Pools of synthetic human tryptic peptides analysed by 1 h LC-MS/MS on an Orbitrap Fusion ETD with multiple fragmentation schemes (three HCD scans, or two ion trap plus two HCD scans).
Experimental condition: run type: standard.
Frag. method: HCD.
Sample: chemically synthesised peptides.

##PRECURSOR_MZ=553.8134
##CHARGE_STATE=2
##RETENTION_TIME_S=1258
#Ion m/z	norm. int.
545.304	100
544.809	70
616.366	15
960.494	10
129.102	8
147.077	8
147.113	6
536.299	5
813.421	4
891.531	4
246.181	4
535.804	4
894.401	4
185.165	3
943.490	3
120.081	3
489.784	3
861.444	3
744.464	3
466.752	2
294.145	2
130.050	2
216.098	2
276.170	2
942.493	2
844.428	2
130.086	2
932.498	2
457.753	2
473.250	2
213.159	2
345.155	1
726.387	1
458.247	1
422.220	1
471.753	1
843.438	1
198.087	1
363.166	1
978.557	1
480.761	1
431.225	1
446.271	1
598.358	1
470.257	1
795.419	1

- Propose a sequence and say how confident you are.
  QSFKPSSVVK [0.99]

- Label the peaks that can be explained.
  120.08: imm(F), 129.10: y1-18, 130.09: y1-17, 147.11: y1, 198.09: b2-18, 216.10: b2, 246.18: y2, 276.17: internal FK, 345.16: b3-18, 363.17: b3, 422.22: b8-18^2+, 431.23: b8^2+, 446.27: y8^2+, 470.26: internal PSSVV, 471.75: b9-18^2+, 473.25: b4-18, 480.76: b9^2+, 489.78: y9^2+, 544.81: precursor-18^2+, 545.30: precursor-17^2+, 598.36: y6-18, 616.37: y6, 744.46: y7, 843.44: b8-18, 861.44: b8, 891.53: y8, 943.49: b9-17, 978.56: y9

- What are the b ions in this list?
  b2, b3, b8 and b9.

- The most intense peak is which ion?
  Ion precursor-17^2+ is the peak at m/z 545.304: the whole peptide after loss of ammonia.

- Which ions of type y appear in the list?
  y1, y2, y6, y7, y8 and y9.